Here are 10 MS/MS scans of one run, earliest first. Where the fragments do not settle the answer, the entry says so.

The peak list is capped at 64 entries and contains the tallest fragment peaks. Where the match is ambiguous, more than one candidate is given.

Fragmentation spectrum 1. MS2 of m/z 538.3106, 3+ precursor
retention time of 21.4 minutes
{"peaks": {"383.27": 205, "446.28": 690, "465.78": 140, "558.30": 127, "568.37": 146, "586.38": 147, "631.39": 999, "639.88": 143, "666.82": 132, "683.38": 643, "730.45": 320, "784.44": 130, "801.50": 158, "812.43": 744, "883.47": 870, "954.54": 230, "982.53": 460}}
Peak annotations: 383.27 = b3 | 465.78 = y8^2 | 631.39 = y5 | 683.38 = b6 | 730.45 = y6 | 801.50 = y7 | 812.43 = b7 | 883.47 = b8 | 954.54 = a9 | 982.53 = b9
Top hit: RIIGQDEAVK(cam)AISR
Reliability: very low

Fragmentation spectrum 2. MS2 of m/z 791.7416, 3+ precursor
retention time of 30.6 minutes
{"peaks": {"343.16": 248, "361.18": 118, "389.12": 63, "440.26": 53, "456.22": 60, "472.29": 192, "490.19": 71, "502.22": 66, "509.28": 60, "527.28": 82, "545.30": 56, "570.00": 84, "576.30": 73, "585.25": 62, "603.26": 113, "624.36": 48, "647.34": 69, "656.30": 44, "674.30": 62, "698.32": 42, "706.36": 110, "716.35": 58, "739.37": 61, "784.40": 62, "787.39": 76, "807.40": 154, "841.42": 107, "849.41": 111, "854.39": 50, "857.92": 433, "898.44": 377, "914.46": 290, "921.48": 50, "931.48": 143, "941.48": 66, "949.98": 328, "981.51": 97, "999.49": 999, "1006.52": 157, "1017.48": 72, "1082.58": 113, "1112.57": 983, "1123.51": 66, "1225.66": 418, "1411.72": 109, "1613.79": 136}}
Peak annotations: 343.16 = b4-18 | 361.18 = b4 | 527.28 = b6-18 | 545.30 = b6 | 576.30 = y5 | 647.34 = y6 | 706.36 = y14^2 | 784.40 = y7 | 807.40 = y16^2 | 841.42 = y8 | 849.41 = y17-17^2 | 857.92 = y17^2 | 898.44 = y9 | 914.46 = y18^2 | 949.98 = y19^2 | 999.49 = y10 | 1006.52 = y20^2 | 1112.57 = y11 | 1225.66 = y12 | 1411.72 = y14 | 1613.79 = y16
Top hit: SSSVIAITSDGEIITGGHADNSIK with an M+1 precursor
Reliability: very high
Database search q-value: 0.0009

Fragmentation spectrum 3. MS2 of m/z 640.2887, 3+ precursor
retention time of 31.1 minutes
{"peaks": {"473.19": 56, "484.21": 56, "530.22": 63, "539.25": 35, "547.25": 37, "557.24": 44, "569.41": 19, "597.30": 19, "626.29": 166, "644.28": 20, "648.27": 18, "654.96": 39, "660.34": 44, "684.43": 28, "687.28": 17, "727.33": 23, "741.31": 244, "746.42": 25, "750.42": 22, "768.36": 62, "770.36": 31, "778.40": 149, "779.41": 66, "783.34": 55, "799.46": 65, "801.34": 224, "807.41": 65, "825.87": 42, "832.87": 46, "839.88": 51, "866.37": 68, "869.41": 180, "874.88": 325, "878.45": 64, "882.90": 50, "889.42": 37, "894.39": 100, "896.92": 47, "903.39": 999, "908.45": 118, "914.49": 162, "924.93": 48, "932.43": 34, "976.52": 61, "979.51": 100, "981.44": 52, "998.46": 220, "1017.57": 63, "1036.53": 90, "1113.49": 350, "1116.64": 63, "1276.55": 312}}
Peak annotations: 539.25 = y4 | 557.24 = y9^2 | 626.29 = y5 | 687.28 = y11^2 | 741.31 = y6 | 801.34 = y13^2 | 866.37 = y14-17^2 | 869.41 = y7 | 874.88 = y14^2 | 894.39 = y15-18^2 | 903.39 = y15^2 | 981.44 = y8-17 | 998.46 = y8 | 1113.49 = y9 | 1276.55 = y10
Top hit: IGFDLD(-h2o)YDEKDSSYNR
Reliability: moderate
Also possible: IGFD(-h2o)LDYDEKDSSYNR (very low)
Localization is not certain.

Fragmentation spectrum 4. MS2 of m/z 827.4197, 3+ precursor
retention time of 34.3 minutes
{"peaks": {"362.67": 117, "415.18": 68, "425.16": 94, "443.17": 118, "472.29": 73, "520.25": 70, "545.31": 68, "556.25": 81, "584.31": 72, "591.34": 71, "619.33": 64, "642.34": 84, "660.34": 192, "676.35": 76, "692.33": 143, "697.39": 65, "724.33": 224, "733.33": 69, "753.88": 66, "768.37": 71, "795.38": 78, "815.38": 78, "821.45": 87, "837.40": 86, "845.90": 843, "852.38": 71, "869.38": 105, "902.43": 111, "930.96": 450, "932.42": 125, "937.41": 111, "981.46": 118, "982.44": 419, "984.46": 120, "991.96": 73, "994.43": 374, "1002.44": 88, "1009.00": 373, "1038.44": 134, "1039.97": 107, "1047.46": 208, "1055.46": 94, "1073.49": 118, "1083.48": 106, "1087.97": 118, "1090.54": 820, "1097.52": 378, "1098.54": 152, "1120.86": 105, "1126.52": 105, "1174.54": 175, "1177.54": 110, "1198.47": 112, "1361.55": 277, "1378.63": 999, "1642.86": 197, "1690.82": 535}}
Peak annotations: 520.25 = b4 | 584.31 = int. PSKPSS | 619.33 = b5 | 676.35 = b6 | 753.88 = y16^2 | 837.40 = y18-17^2 | 845.90 = y18^2 | 902.43 = y19^2 | 930.96 = y20^2 | 937.41 = y10 | 994.43 = y11 | 1009.00 = y22^2 | 1090.54 = y23^2 | 1177.54 = y13-17 | 1378.63 = y15 | 1690.82 = y18
Top hit: LWYGVGLPSKPSSLGGGGSGSDSWK with an M+1 precursor
Reliability: high
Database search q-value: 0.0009

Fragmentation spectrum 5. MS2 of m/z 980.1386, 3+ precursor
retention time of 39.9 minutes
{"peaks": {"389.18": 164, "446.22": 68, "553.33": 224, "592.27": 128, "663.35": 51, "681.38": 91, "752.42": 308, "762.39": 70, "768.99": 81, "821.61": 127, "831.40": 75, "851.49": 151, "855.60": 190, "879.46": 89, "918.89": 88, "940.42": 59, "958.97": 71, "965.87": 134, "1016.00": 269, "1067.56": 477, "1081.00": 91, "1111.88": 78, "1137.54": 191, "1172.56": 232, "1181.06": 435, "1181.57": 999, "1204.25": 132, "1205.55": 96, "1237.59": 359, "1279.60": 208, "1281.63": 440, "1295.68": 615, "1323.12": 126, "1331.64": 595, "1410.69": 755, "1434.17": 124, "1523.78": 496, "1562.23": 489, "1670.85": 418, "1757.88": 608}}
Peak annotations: 553.33 = y4 | 681.38 = y5 | 752.42 = y6 | 762.39 = y13^2 | 851.49 = y7 | 879.46 = y15^2 | 1016.00 = y18^2 | 1067.56 = y9 | 1137.54 = y20^2 | 1172.56 = y21-17^2 | 1181.06 = y21^2 | 1237.59 = y22^2 | 1295.68 = y11 | 1323.12 = y24-17^2 | 1331.64 = y24^2 | 1410.69 = y12 | 1523.78 = y13 | 1670.85 = y14 | 1757.88 = y15
Top hit: FQTSLSNEDSASFLDLDSEVAQHLQR with an M+1 precursor
Reliability: very high
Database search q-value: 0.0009

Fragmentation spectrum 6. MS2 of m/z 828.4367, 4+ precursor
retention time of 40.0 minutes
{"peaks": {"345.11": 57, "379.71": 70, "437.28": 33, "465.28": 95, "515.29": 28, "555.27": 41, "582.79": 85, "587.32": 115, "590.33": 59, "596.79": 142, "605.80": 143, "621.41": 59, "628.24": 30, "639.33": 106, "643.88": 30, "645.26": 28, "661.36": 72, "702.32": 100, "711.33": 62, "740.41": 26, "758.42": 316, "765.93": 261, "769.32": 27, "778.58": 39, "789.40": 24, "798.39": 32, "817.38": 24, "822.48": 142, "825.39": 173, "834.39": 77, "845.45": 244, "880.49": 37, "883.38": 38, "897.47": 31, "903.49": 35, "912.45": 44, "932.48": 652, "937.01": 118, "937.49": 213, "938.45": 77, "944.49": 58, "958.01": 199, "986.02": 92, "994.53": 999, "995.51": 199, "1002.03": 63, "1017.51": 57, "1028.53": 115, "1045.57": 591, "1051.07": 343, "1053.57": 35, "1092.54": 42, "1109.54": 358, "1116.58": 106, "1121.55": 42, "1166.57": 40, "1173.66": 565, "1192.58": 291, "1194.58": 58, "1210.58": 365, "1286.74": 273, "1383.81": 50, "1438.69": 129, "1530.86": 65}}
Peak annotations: 379.71 = y7^2 | 465.28 = b4 | 555.27 = b10^2 | 587.32 = y11^2 | 590.33 = y5 | 596.79 = b11-18^2 | 605.80 = b11^2 | 643.88 = y12^2 | 645.26 = int. PNFN(deam)GN | 661.36 = y6 | 711.33 = b13-17^2 | 740.41 = y7-18 | 758.42 = y7 | 765.93 = y14^2 | 822.48 = y15^2 | 825.39 = b15-18^2 | 834.39 = b15^2 | 845.45 = y8 | 932.48 = y9 | 937.01 = y17^2 | 986.02 = y18-17^2 | 994.53 = y18^2 | 995.51 = b9 | 1028.53 = y10-17 | 1045.57 = y10 | 1051.07 = y19^2 | 1109.54 = b10 | 1173.66 = y11 | 1192.58 = b11-18 | 1210.58 = b11 | 1286.74 = y12 | 1438.69 = b13 | 1530.86 = y14
Top hit: IITHPNFN(deam)GNTLDNDIMLIKLSSPATLNSR
Reliability: moderate
Also possible: IITHPN(deam)FNGNTLDNDIMLIKLSSPATLNSR (very low)
Localization is not certain.

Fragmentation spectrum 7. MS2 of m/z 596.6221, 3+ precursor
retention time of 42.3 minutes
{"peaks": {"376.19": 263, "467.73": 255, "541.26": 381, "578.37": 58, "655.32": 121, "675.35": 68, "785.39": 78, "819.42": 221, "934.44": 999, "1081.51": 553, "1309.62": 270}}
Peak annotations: 467.73 = y8^2 | 541.26 = y9^2 | 655.32 = y11^2 | 675.35 = y5 | 785.39 = y13^2 | 819.42 = y7 | 934.44 = y8 | 1081.51 = y9 | 1309.62 = y11
Top hit: SMFLDLFS(fo)GSHSYLR
Reliability: low

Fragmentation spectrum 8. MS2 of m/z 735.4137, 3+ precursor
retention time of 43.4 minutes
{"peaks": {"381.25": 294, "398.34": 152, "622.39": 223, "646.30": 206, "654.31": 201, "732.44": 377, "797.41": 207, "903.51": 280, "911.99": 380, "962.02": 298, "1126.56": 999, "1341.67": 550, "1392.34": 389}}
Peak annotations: 381.25 = b4 | 622.39 = b7 | 911.99 = y17^2 | 1126.56 = y10
Top hit: APLVVAAIQTLGNM(ox)GESLFKK with an M+1 precursor
Reliability: low

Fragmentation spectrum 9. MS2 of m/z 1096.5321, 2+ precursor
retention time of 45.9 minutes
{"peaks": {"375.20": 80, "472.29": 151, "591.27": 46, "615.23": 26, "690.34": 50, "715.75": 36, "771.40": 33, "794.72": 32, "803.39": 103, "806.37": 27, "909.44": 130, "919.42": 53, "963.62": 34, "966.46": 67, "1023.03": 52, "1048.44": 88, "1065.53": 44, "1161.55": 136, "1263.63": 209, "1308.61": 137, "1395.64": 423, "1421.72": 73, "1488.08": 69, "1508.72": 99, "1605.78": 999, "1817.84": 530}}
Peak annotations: 375.20 = b3 | 591.27 = y5 | 690.34 = y6 | 803.39 = y14^2 | 909.44 = y16^2 | 919.42 = y8 | 966.46 = y17^2 | 1048.44 = y9 | 1161.55 = y10 | 1308.61 = y11 | 1395.64 = y12 | 1508.72 = y13 | 1605.78 = y14 | 1817.84 = b16
Top hit: FLNPDPISFLENDVSEAER
Reliability: very high
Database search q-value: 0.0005
Peptide ends: one end was not made by the enzyme

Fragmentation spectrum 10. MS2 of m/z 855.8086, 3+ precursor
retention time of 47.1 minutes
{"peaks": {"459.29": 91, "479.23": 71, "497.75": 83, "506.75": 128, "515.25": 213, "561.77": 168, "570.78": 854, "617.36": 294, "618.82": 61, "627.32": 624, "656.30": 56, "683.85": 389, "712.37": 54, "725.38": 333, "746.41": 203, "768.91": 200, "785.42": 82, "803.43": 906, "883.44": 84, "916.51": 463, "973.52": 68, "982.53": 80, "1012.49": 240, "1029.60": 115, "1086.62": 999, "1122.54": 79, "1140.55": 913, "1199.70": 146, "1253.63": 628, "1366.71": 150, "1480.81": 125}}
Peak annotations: 459.29 = y5 | 497.75 = b9-18^2 | 506.75 = b9^2 | 561.77 = b10-18^2 | 570.78 = b10^2 | 617.36 = y7 | 627.32 = b11^2 | 683.85 = b12^2 | 725.38 = b6 | 746.41 = y8 | 768.91 = b14^2 | 785.42 = y9-18 | 803.43 = y9 | 883.44 = b8 | 916.51 = y10 | 1012.49 = b9 | 1029.60 = y11 | 1086.62 = y12 | 1122.54 = b10-18 | 1140.55 = b10 | 1199.70 = y13 | 1253.63 = b11 | 1366.71 = b12
Top hit: LGH(cam)NFVGTEQILLGLIGEGTGIAAK
Reliability: low
Also possible: (cam)-LGHNFVGTEQILLGLIGEGTGIAAK (very low)
Localization is not certain.

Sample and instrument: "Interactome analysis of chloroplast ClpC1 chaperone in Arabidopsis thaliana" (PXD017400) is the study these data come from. organism=Arabidopsis thaliana. Conditions of this sample: material: rosette leaf, StrepTactin affinity eluate. Digested with trypsin. The spectra were recorded on Q Exactive.